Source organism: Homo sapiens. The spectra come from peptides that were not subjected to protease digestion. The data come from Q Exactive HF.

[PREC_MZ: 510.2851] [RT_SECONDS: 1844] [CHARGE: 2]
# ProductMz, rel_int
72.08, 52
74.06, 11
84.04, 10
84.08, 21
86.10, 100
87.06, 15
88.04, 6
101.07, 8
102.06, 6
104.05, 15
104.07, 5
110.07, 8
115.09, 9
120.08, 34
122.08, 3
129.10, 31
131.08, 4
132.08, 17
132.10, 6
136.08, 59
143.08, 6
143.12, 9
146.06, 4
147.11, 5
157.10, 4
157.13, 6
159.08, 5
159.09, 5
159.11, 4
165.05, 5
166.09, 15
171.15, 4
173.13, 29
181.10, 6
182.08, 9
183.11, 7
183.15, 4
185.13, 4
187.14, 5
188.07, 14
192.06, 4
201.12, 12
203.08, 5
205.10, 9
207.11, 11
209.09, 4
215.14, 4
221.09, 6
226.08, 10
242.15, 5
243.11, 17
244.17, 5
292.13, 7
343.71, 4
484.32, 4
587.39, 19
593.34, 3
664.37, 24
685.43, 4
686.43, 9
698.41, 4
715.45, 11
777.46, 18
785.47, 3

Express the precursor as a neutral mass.
In daltons, 1018.556, from (m/z − 1.00728) × 2.

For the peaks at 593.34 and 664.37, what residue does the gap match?
Spacing 71.03 -> alanine (A), residue mass 71.04.

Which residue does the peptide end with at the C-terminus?
Phenylalanine, written F.

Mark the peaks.
166.09 = y1 | 593.34 = y5 | 664.37 = y6 | 777.46 = y7 | 243.11 = b2 | 226.08 = b2-NH3 | 87.06 = a1 | 84.04 = Imm-Q-NH3 | 86.10 = Imm-L/I | 101.07 = Imm-Q | 120.08 = Imm-F

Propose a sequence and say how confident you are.
* NQIAIRASF (confidence 99%)